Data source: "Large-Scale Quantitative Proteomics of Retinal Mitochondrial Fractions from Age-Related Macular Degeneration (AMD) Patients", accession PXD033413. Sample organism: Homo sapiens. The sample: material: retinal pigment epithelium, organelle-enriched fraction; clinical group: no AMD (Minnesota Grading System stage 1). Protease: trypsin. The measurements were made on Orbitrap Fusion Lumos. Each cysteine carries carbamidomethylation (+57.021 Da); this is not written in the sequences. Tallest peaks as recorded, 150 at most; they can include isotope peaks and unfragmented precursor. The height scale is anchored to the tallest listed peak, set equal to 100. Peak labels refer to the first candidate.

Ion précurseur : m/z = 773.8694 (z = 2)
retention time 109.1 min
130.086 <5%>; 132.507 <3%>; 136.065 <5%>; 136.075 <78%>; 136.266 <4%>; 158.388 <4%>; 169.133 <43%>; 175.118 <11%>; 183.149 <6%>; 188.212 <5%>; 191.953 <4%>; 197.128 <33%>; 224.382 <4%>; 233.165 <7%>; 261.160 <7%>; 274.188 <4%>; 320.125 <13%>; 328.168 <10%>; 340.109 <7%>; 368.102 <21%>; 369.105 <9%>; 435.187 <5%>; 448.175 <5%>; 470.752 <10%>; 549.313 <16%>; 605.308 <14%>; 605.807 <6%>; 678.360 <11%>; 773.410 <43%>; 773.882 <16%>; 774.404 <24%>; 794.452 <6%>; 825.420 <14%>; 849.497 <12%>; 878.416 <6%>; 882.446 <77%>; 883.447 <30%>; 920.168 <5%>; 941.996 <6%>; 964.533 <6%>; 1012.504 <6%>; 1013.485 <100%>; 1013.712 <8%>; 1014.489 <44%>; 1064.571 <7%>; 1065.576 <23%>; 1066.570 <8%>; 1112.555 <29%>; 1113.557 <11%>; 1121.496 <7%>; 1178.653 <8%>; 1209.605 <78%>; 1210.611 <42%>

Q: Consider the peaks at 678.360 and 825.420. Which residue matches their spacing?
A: The spacing comes out at 147.060. That corresponds to phenylalanine (F), residue mass 147.068.

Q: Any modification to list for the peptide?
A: No, there is none to report.

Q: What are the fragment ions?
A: y1 +R at 175.118, y2 +V at 274.188, y4 +FQ at 549.313, y5 +E at 678.360, y6 +F at 825.420, y7 +G at 882.446, y8 +M at 1013.485, y9 +V at 1112.555, y10 +P at 1209.605, y10^2 at 605.308, b4 at 435.187, b3-H2O at 320.125, int. PV-CO at 169.133, int. PV at 197.128, int. PVM at 328.168, immonium Y at 136.075, y10^2+i at 605.807, y7+i at 883.447, y8+i at 1014.489, y9+i at 1113.557, y10+i at 1210.611

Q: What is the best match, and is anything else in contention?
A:
1. SSYPVMGFEFQVR 99%

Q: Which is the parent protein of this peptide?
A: WD repeat and FYVE domain-containing protein 1 (WDFY1, Q8IWB7), residues 330 to 342.